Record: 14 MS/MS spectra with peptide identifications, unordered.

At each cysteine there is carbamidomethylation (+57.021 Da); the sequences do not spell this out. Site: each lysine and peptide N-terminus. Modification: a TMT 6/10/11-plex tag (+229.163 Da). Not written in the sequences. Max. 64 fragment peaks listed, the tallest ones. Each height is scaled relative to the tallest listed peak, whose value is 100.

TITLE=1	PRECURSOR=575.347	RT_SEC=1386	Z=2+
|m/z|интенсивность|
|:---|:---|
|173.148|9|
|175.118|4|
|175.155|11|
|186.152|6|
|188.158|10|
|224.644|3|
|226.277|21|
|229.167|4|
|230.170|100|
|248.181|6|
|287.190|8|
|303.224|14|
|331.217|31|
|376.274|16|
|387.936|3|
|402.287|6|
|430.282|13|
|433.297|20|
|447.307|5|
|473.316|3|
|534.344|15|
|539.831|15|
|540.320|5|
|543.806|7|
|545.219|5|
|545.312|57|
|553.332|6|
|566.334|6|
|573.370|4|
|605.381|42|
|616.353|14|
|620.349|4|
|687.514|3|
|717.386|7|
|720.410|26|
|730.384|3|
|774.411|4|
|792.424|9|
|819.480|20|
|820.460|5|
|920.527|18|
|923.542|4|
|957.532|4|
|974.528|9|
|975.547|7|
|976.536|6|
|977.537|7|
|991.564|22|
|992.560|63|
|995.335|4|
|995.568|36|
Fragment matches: 376.274 y1 | 433.297 y2 | 534.344 y3 | 605.381 y4 | 720.410 y5 | 819.480 y6 | 331.217 b1 | 430.282 b2 | 545.312 b3 | 616.353 b4 | 717.386 b5 | 774.411 b6 | 303.224 a1 | 402.287 a2 | 566.334 p-H2O++ | 230.170 tag ion
Best hit: TVDATGK (prob. 99%)

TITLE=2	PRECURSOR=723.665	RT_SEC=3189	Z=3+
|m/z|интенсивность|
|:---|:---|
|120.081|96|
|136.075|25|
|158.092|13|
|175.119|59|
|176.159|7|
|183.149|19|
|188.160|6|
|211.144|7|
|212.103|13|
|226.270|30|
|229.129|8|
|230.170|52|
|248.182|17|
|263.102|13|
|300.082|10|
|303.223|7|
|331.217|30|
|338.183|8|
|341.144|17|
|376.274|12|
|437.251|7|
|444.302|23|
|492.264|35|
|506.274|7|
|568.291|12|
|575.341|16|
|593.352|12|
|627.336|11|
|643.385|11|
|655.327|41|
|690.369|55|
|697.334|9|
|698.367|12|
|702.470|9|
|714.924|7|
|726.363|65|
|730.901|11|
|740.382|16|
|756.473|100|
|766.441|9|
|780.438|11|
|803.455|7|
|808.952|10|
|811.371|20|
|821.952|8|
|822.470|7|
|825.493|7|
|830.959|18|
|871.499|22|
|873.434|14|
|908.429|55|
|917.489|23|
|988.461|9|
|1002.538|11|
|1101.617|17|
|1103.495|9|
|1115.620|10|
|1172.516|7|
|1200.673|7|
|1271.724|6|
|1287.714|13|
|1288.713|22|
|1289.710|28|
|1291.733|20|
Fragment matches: 175.119 y1 | 338.183 y2 | 437.251 y3 | 568.291 y4 | 697.334 y5 | 811.371 y6 | 908.429 y7 | 492.264 b2 | 655.327 b3 | 726.363 b4 | 873.434 b5 | 988.461 b6 | 1103.495 b7 | 158.092 y1-NH3 | 1172.516 b8-H2O | 627.336 a3 | 698.367 a4 | 341.144 int(PNE) | 120.081 imm(F) | 136.075 imm(Y) | 230.170 tag ion
Best hit: FDYAFDDSAPNEMVYR (prob. 99%)

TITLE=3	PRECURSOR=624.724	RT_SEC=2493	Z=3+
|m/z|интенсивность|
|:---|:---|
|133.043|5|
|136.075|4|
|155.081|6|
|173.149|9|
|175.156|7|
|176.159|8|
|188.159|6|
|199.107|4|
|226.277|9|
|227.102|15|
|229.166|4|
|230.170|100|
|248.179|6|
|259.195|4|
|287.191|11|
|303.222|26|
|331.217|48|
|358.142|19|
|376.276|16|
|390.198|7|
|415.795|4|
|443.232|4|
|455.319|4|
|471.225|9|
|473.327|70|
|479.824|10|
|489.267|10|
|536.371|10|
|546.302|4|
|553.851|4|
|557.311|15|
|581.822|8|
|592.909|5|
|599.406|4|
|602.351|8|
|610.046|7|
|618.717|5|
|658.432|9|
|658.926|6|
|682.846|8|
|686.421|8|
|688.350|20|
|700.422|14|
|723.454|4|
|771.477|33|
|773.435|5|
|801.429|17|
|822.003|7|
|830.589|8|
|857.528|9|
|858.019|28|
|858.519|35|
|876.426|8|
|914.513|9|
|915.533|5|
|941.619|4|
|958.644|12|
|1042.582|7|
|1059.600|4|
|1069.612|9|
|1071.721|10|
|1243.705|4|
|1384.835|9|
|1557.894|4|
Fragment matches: 376.276 y1 | 473.327 y2 | 830.589 y3 | 415.795 y3++ | 958.644 y4 | 479.824 y4++ | 1071.721 y5 | 536.371 y5++ | 592.909 y6++ | 658.432 y7++ | 771.477 y9++ | 331.217 b1 | 557.311 b3 | 688.350 b4 | 801.429 b5 | 914.513 b6 | 1042.582 b7 | 700.422 b8++ | 455.319 y2-H2O | 941.619 y4-NH3 | 303.222 a1 | 618.717 p-H2O+++ | 199.107 int(PE-CO) | 227.102 int(PE) | 358.142 int(PEM) | 471.225 int(PEMI) | 599.406 int(IQK) | 230.170 tag ion
Best hit: TPEMIIQKPK (prob. 99%)

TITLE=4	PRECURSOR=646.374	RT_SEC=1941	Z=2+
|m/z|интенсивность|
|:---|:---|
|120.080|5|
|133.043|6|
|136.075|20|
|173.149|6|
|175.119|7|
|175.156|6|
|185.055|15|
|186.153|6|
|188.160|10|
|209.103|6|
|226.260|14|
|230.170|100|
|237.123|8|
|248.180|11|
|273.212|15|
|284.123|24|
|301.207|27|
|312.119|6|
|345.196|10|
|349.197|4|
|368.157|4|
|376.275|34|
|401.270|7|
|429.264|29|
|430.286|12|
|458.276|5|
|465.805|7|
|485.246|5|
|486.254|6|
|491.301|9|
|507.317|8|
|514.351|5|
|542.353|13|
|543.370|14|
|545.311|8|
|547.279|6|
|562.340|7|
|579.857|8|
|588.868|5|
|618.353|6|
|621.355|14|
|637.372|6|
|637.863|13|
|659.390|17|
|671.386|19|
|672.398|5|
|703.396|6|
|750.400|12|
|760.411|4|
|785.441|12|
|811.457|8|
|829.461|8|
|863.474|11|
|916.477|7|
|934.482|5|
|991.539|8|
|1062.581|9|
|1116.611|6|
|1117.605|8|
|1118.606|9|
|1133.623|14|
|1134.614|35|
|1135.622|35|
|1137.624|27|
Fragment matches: 376.275 y1 | 507.317 y2 | 621.355 y3 | 750.400 y4 | 863.474 y5 | 991.539 y6 | 301.207 b1 | 429.264 b2 | 542.353 b3 | 671.386 b4 | 785.441 b5 | 916.477 b6 | 273.212 a1 | 401.270 a2 | 514.351 a3 | 637.372 p-H2O++ | 637.863 p-NH3++ | 230.170 tag ion
Best hit: AQLENMK (prob. 99%)

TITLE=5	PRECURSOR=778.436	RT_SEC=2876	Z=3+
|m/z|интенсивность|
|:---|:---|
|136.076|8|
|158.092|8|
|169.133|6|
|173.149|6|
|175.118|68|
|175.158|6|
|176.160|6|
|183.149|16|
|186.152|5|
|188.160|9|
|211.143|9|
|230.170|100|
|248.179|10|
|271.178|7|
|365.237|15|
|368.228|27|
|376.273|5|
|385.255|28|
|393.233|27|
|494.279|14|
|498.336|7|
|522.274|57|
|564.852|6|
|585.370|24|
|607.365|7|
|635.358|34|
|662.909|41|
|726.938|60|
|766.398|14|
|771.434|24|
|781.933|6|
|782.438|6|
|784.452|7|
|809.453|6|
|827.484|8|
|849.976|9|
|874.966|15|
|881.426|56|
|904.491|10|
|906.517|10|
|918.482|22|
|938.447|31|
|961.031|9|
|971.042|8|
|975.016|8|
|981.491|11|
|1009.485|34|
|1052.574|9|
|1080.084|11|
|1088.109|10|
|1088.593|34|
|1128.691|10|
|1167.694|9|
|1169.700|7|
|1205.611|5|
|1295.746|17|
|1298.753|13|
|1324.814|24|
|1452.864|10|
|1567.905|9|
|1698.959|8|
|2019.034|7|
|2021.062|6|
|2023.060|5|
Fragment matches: 175.118 y1 | 385.255 y3 | 498.336 y4 | 585.370 y5 | 771.434 y7 | 1128.691 y8 | 564.852 y8++ | 1324.814 y10 | 662.909 y10++ | 1452.864 y12 | 726.938 y12++ | 1567.905 y13 | 784.452 y13++ | 849.976 y14++ | 906.517 y15++ | 971.042 y16++ | 393.233 b1 | 522.274 b2 | 635.358 b3 | 766.398 b4 | 881.426 b5 | 938.447 b6 | 1009.485 b7 | 1205.611 b9 | 781.933 b10++ | 874.966 b12++ | 918.482 b13++ | 975.016 b14++ | 1080.084 b16++ | 158.092 y1-NH3 | 271.178 y2-NH3 | 368.228 y3-NH3 | 365.237 a1 | 494.279 a2 | 607.365 a3 | 981.491 a7 | 183.149 int(IP-CO) | 211.143 int(IP) | 827.484 int(PVKGES) | 136.076 imm(Y) | 230.170 tag ion | 782.438 b10++ isotope
Best hit: YEIMDGAPVKGESIPIR (prob. 99%)

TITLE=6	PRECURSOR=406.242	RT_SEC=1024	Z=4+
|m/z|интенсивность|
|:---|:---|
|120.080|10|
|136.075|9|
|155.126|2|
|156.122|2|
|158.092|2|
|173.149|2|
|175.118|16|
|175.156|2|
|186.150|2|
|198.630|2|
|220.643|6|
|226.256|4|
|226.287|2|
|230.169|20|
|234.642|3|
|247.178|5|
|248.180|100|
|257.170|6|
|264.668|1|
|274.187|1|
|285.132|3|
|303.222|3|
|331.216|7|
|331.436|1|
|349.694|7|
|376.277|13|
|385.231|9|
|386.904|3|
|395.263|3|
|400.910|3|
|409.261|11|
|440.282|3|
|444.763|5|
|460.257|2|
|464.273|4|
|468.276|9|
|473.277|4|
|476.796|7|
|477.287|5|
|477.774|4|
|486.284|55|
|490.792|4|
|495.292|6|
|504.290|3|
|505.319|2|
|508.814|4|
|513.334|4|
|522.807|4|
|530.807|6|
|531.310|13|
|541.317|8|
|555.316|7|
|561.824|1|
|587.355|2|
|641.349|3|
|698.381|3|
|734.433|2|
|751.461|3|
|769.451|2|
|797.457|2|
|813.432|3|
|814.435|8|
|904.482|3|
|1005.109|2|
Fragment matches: 376.277 y1 | 513.334 y2 | 257.170 y2++ | 331.216 b1 | 460.257 b2 | 409.261 b3++ | 490.792 b4++ | 555.316 b5++ | 303.222 a1 | 541.317 p+++ | 136.075 imm(Y) | 230.169 tag ion
Best hit: TEKYEHK (prob. 90%)

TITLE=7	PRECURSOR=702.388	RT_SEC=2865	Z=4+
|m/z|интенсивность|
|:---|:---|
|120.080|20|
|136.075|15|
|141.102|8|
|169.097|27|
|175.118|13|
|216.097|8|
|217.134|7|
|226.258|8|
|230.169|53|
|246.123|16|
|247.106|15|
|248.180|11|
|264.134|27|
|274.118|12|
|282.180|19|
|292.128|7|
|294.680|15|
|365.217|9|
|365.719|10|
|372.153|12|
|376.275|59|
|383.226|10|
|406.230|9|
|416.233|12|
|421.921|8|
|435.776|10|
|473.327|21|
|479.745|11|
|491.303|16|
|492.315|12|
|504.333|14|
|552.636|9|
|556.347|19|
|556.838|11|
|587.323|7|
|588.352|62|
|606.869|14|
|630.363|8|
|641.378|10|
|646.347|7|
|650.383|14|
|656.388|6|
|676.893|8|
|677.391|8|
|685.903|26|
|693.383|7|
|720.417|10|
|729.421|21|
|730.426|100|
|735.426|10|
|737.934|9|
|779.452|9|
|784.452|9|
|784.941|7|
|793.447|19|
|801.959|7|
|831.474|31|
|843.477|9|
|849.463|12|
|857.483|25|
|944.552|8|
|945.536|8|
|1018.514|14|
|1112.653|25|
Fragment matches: 376.275 y1 | 491.303 y2 | 588.352 y3 | 294.680 y3++ | 735.426 y4 | 849.463 y5 | 435.776 b4++ | 492.315 b5++ | 556.347 b6++ | 606.869 b7++ | 650.383 b8++ | 685.903 b9++ | 729.421 b10++ | 793.447 b11++ | 857.483 b12++ | 416.233 y5-H2O++ | 641.378 b8-H2O++ | 676.893 b9-H2O++ | 677.391 b9-NH3++ | 720.417 b10-H2O++ | 784.452 b11-H2O++ | 784.941 b11-NH3++ | 216.097 int(SQ) | 120.080 imm(F) | 230.169 tag ion
Best hit: GKPELQTSASQQMLNFPDK (prob. 99%)

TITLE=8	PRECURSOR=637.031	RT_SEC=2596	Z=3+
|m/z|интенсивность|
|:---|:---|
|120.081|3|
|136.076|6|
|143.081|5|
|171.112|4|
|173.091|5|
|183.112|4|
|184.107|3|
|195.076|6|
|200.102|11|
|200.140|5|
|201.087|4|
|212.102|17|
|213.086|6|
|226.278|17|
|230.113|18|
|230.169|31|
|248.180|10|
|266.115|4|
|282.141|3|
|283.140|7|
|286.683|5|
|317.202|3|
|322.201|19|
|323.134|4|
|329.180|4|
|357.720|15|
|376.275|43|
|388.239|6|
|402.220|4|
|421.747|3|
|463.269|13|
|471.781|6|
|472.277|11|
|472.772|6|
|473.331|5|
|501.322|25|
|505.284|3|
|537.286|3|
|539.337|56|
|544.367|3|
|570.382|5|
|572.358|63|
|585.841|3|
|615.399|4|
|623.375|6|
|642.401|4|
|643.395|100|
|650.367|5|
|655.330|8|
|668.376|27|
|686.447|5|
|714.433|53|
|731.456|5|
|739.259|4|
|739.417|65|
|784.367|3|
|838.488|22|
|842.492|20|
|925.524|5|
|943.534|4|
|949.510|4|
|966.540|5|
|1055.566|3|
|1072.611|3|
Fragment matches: 376.275 y1 | 539.337 y2 | 668.376 y3 | 739.417 y4 | 838.488 y5 | 966.540 y6 | 317.202 b1 | 388.239 b2 | 501.322 b3 | 572.358 b4 | 643.395 b5 | 714.433 b6 | 842.492 b7 | 943.534 b8 | 650.367 y3-H2O | 949.510 y6-NH3 | 925.524 b8-H2O | 473.331 a3 | 544.367 a4 | 615.399 a5 | 143.081 int(AA) | 171.112 int(VA) | 173.091 int(AE-CO) | 200.102 int(AQ) | 201.087 int(AE) | 212.102 int(QT-H2O) | 230.113 int(QT) | 329.180 int(TQV) | 136.076 imm(Y) | 230.169 tag ion
Best hit: SALAAAQTQVAEYK (prob. 99%)

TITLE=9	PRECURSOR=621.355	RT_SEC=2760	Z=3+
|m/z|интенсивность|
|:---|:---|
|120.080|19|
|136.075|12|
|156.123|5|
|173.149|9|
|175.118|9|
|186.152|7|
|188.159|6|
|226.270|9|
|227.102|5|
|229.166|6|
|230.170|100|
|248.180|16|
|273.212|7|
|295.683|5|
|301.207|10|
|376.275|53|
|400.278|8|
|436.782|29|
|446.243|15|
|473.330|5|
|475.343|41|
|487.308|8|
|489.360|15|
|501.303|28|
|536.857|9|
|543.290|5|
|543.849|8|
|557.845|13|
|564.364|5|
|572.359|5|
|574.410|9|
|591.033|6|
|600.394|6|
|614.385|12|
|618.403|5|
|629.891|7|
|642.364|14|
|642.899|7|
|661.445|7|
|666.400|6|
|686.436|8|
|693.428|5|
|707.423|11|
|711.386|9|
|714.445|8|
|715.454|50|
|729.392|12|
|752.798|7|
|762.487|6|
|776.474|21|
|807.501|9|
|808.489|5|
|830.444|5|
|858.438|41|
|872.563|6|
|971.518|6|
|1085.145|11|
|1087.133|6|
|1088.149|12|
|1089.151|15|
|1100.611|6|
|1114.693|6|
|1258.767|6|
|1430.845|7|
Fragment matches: 376.275 y1 | 475.343 y2 | 574.410 y3 | 661.445 y4 | 762.487 y5 | 446.243 b2 | 543.290 b3 | 642.364 b4 | 729.392 b5 | 858.438 b6 | 971.518 b7 | 711.386 b5-H2O | 830.444 a6 | 230.170 tag ion
Best hit: SEPVSEIETSVVK (prob. 99%)

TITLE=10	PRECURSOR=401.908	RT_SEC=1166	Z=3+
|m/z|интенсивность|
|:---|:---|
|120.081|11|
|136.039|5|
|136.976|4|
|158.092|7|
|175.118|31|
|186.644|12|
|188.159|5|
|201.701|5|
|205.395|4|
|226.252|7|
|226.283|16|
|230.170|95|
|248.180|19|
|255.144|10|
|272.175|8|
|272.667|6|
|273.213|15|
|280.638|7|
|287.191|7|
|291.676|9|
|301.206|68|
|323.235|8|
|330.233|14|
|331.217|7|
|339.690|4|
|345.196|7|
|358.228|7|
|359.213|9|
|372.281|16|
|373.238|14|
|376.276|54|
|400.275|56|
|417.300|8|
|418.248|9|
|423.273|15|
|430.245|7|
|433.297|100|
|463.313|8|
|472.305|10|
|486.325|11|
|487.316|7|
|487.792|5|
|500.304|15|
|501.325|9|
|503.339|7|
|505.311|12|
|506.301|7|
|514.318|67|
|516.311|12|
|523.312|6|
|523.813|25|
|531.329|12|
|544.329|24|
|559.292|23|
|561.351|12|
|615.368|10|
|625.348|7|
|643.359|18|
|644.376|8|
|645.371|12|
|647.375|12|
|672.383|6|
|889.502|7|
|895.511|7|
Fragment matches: 376.276 y1 | 433.297 y2 | 561.351 y3 | 301.206 b1 | 400.275 b2 | 514.318 b3 | 643.359 b4 | 544.329 y3-NH3 | 272.667 y3-NH3++ | 672.383 y4-H2O | 625.348 b4-H2O | 273.213 a1 | 372.281 a2 | 486.325 a3 | 615.368 a4 | 230.170 tag ion
Best hit: AVNEQGK (prob. 98%)

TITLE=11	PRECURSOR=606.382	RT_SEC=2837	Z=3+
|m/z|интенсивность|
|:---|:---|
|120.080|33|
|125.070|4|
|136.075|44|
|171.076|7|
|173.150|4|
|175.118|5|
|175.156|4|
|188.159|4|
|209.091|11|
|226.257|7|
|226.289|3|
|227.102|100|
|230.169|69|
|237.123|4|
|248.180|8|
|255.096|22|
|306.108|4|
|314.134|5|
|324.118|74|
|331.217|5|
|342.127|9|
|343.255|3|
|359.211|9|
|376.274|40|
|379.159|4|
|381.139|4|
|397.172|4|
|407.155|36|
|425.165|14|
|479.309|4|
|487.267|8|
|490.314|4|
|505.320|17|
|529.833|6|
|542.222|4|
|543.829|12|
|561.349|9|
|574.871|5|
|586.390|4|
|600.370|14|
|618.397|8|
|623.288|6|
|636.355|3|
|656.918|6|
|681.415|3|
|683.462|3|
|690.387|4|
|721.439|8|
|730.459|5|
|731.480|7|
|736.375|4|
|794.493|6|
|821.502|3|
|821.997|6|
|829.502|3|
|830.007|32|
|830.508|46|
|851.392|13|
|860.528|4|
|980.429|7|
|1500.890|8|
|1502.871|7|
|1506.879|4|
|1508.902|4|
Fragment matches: 376.274 y1 | 505.320 y2 | 618.397 y3 | 731.480 y4 | 860.528 y5 | 359.211 b1 | 487.267 b2 | 479.309 b4++ | 543.829 b5++ | 600.370 b6++ | 656.918 b7++ | 721.439 b8++ | 331.217 a1 | 230.169 tag ion
Best hit: EQIKELIEK (prob. 99%)

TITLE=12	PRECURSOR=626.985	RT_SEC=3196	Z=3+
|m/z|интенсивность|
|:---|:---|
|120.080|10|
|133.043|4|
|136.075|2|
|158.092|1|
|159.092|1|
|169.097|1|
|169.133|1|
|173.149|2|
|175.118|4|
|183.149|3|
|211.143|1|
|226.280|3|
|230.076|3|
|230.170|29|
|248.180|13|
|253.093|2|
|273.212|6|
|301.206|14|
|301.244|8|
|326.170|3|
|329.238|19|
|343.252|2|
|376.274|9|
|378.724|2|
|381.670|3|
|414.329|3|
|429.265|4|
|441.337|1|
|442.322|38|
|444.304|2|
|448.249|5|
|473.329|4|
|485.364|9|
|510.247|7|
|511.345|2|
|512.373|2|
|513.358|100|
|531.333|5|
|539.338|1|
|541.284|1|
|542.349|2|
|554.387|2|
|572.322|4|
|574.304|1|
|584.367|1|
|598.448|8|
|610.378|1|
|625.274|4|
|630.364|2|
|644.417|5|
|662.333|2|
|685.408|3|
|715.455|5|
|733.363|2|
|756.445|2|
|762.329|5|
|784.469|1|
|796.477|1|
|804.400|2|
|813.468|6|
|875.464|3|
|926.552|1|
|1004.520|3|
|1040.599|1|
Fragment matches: 175.118 y1 | 510.247 y4 | 625.274 y5 | 762.329 y6 | 381.670 y6++ | 343.252 b1 | 444.304 b2 | 531.333 b3 | 644.417 b4 | 715.455 b5 | 1004.520 b7 | 158.092 y1-NH3 | 120.080 imm(F) | 133.043 imm(C(cam)) | 230.170 tag ion
Best hit: ITSLACEIHDGMFR (prob. 90%)

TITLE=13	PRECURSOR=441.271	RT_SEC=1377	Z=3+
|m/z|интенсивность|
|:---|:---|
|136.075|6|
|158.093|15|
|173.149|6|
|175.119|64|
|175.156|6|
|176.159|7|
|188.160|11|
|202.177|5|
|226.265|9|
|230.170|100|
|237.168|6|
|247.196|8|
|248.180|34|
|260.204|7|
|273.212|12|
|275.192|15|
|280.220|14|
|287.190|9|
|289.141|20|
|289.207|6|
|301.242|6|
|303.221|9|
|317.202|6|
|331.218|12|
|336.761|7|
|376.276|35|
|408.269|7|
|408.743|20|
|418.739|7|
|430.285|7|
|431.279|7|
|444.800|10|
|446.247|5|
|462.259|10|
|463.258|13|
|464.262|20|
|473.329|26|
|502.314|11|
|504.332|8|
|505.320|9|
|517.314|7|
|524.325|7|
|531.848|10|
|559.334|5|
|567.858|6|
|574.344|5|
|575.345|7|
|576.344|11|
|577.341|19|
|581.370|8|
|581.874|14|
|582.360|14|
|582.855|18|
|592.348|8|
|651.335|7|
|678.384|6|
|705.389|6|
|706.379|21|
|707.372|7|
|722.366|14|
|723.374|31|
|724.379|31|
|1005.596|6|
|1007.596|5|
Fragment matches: 376.276 y1 | 473.329 y2 | 237.168 y2++ | 1005.596 y7 | 317.202 b1 | 289.207 a1 | 230.170 tag ion
Best hit: SFATGRPK (prob. 90%)

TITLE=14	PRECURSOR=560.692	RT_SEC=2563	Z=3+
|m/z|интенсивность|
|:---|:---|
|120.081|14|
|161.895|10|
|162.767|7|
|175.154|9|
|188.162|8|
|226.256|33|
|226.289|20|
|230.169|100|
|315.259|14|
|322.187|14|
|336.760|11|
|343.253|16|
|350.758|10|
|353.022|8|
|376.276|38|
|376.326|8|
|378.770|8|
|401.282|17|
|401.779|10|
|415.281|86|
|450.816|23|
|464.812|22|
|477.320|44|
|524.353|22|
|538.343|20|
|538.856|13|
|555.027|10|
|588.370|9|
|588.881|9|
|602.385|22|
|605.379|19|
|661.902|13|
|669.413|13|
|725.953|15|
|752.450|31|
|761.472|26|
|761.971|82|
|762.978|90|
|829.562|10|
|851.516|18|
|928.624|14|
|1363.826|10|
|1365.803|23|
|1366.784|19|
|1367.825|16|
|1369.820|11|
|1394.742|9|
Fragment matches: 376.276 y1 | 477.320 y2 | 605.379 y3 | 752.450 y4 | 851.516 y5 | 669.413 y7++ | 343.253 b1 | 350.758 b2++ | 829.562 b3 | 415.281 b3++ | 928.624 b4 | 464.812 b4++ | 538.343 b5++ | 602.385 b6++ | 315.259 a1 | 555.027 p-NH3+++ | 120.081 imm(F) | 230.169 tag ion
Best hit: LKEVFQTK (prob. 99%)

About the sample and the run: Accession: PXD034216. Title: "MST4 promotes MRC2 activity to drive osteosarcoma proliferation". The sample is from Homo sapiens. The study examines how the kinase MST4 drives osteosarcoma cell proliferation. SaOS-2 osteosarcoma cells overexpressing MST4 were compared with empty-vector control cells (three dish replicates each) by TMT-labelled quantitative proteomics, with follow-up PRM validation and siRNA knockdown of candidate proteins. The sample: strain: SaOS-2; material: osteosarcoma cells; tmt mix: MST4 overexpression and empty vector control, three replicates each. Digestion protease: trypsin. The spectra come from Orbitrap Fusion, and fragmentation was by HCD.